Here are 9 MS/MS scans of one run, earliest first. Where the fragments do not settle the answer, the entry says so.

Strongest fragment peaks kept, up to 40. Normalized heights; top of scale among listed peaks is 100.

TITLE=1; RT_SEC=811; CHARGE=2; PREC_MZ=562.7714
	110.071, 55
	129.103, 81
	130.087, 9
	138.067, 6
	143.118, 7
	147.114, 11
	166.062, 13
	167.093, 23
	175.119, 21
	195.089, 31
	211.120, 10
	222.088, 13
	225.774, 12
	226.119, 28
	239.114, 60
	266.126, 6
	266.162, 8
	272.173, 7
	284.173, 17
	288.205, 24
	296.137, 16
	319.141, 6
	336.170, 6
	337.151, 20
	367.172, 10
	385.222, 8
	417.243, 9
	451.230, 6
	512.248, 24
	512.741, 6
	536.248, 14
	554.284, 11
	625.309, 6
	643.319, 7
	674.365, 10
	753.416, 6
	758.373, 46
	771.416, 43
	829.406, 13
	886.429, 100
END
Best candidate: THGAPEDEIR, probability 0.99
Order taken from the database: P5-D7
Ions assigned: immonium H = 110.071 | HG-CO internal = 167.093 | y1 = 175.119 | HG internal = 195.089 | a2 = 211.120 | GAP internal = 226.119 | b2 = 239.114 | HGA internal = 266.126 | y2 = 288.205 | b3 = 296.137 | b4 = 367.172 | y3 = 417.243 | y9++ = 512.248 | y6 = 758.373 | y7 = 829.406 | y8 = 886.429

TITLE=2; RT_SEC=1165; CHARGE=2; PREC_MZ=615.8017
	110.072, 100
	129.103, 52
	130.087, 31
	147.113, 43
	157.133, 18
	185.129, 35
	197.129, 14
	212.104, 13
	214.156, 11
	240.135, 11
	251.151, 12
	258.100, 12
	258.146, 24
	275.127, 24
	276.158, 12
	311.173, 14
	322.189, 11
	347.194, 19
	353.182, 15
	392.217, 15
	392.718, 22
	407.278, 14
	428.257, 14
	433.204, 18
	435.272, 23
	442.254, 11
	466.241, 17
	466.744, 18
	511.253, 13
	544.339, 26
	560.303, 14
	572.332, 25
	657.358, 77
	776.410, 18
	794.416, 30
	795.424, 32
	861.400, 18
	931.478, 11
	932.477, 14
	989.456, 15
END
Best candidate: QLQAEEVGGGDK, probability 0.90
Order taken from the database: Q1-L2, A4-V7, G8-D11
Ions assigned: y1-H2O = 129.103 | y1-NH3 = 130.087 | y1 = 147.113 | a2 = 214.156 | b3-NH3 = 353.182 | y5 = 433.204 | y9 = 861.400 | y10 = 989.456

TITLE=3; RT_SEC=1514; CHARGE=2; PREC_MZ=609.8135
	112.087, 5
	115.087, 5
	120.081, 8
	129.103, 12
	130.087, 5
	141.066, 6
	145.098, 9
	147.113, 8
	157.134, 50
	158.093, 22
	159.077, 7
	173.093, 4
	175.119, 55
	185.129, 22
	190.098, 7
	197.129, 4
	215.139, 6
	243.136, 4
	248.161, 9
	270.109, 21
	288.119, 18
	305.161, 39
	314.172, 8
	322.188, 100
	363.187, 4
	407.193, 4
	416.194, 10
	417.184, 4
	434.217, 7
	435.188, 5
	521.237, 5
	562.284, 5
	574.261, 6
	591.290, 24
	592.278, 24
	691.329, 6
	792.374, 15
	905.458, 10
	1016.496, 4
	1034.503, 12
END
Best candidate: AIELTEQADTK, probability 0.99
Order taken from the database: A1-I2, Q7-A8
Ions assigned: y1-H2O = 129.103 | y1-NH3 = 130.087 | y1 = 147.113 | a2 = 157.134 | b2 = 185.129 | y2 = 248.161 | ADT-H2O internal = 270.109 | ADT internal = 288.119 | b3 = 314.172 | y3 = 363.187 | y5 = 562.284 | y6 = 691.329 | y7 = 792.374 | y8 = 905.458 | y9-H2O = 1016.496 | y9 = 1034.503

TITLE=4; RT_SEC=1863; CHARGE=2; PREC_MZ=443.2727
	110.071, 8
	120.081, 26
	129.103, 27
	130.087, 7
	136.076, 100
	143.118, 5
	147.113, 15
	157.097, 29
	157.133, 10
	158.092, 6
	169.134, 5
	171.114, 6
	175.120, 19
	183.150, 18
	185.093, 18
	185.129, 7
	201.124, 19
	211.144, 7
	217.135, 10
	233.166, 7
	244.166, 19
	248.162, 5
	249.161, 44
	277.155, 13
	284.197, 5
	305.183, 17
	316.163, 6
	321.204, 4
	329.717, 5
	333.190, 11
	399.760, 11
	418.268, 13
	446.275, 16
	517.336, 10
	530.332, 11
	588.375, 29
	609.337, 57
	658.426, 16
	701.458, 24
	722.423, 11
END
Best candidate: SPLAVIGTK, probability 0.99
Order taken from the database: none
Ions assigned: y1-H2O = 129.103 | y1-NH3 = 130.087 | y1 = 147.113 | a2 = 157.097 | b2 = 185.093 | y4-NH3++ = 201.124 | y2 = 248.162 | LAV internal = 284.197 | y3 = 305.183 | y8++ = 399.760 | y4 = 418.268 | y5 = 517.336 | y6 = 588.375 | y7 = 701.458

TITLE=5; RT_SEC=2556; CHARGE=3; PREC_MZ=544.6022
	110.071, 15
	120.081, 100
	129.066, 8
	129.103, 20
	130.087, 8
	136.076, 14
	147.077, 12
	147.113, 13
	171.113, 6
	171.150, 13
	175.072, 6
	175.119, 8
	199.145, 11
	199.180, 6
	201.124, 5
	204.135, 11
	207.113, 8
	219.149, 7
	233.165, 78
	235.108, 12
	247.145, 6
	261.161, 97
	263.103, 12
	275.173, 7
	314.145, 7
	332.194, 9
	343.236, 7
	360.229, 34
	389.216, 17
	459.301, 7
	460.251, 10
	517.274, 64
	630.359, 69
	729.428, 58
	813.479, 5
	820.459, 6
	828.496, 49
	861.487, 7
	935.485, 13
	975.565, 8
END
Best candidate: SSFDFIDGYEKPVK, probability 0.90
Order taken from the database: F3-I6, G8-K11, P12-V13
Ions assigned: immonium F = 120.081 | y1-H2O = 129.103 | y1-NH3 = 130.087 | immonium Y = 136.076 | a2 = 147.077 | y1 = 147.113 | b2 = 175.072 | y3 = 343.236 | y7 = 820.459 | y8 = 935.485
Probably co-isolated: LFVVIGAGGAGK [z=2] - y2 = 204.135 | b2 = 261.161 | y3 = 275.173 | y4 = 332.194 | b3 = 360.229 | y5 = 389.216 | b4 = 459.301 | y6 = 460.251 | y7 = 517.274 | y8 = 630.359 | y9 = 729.428 | y10 = 828.496 | y11 = 975.565

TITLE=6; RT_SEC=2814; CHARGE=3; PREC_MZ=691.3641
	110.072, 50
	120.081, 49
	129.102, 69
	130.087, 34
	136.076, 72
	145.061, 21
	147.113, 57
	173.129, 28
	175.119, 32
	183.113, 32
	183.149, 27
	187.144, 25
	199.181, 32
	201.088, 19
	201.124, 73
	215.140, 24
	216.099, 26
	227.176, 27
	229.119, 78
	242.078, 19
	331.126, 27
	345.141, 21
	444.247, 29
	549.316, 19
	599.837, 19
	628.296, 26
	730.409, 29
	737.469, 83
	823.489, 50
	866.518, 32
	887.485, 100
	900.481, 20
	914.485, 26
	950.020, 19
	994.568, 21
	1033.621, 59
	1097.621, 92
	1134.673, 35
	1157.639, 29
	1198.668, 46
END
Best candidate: IDSGAESTITPLPHM[+15.9949]FVIK, probability 0.90
Order taken from the database: I1-D2, S3-I9, P11-L12, P13-I18
Ions assigned: immonium H = 110.072 | immonium F = 120.081 | y1-H2O = 129.102 | y1-NH3 = 130.087 | SG internal = 145.061 | y1 = 147.113 | TI-CO internal = 187.144 | AE internal = 201.088 | a2 = 201.124 | TI internal = 215.140 | SGA internal = 216.099 | b2 = 229.119 | DSGA internal = 331.126 | SGAE internal = 345.141 | y7++ = 444.247 | y9++ = 549.316 | y10++ = 599.837 | PHM[+15.9949]FV internal = 628.296 | y7-CH4SO = 823.489 | y7 = 887.485 | y9-CH4SO = 1033.621 | y9 = 1097.621 | y10-CH4SO = 1134.673 | y10 = 1198.668

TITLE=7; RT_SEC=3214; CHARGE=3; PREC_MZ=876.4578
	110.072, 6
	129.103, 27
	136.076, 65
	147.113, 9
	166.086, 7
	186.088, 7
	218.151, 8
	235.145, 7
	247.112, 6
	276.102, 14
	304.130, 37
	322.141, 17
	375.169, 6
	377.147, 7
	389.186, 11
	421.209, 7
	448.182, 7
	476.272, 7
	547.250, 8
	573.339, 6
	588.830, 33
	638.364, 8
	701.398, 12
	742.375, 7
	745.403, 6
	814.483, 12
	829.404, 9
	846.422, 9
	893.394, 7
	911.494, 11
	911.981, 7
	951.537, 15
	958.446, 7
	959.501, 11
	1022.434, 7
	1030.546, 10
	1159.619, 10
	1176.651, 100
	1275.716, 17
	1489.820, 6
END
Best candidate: IKEDPSLKPILEEIESGGPAAM[+15.9949]MR, probability 0.30; else IKEDPSLKPILEEIESGGPAAMM[+15.9949]R, probability 0.25
The peaks do not settle the modification site.
Ions assigned (first sequence): y7++ = 375.169 | y9-CH4SO = 829.404 | y9 = 893.394 | b16++ = 911.494 | y10-CH4SO = 958.446 | b18-H2O++ = 959.501 | y10 = 1022.434

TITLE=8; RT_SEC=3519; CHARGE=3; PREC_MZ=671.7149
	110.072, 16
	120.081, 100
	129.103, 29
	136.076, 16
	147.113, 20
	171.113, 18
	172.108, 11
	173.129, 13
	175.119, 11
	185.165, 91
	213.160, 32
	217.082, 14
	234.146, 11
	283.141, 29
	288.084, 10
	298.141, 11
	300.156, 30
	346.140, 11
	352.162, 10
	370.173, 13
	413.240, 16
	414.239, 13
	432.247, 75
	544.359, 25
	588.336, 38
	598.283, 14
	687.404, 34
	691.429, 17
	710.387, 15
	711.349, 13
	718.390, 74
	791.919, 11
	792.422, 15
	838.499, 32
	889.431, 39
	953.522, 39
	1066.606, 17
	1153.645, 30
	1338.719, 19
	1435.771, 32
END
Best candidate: LGELLSSGQLTNIVGVPTSK, probability 0.45; else LGELISSGQLTNIVGVPTSK, probability 0.45
The sequence fits with Ile and with Leu.
Ions assigned (first sequence): y1-H2O = 129.103 | y1 = 147.113 | b2 = 171.113 | y2 = 234.146 | b3 = 300.156 | b4 = 413.240 | y4-H2O = 414.239 | y4 = 432.247 | y6 = 588.336 | y7 = 687.404

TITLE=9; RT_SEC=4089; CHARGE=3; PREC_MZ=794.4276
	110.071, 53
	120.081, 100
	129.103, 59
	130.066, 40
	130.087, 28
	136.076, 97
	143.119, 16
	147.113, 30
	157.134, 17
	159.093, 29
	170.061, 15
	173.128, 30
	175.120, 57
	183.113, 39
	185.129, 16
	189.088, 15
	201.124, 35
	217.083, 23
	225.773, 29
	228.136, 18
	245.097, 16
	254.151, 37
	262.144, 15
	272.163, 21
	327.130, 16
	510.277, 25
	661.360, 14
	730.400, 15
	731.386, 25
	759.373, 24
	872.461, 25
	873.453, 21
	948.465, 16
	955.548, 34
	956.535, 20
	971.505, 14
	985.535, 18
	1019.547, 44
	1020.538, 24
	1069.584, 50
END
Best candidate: SPLAFNEIIYTLPM[+15.9949]LSVLTDK, probability 0.90
Order taken from the database: S1-E7, Y10-L12, P13-T19
Ions assigned: immonium F = 120.081 | y1-H2O = 129.103 | y1-NH3 = 130.087 | immonium Y = 136.076 | y1 = 147.113 | y2 = 262.144 | y9++ = 510.277 | b7 = 759.373 | b8 = 872.461 | y9-CH4SO = 955.548 | b9 = 985.535 | y9 = 1019.547

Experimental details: Protease used: trypsin. MS2 fragmentation method: HCD.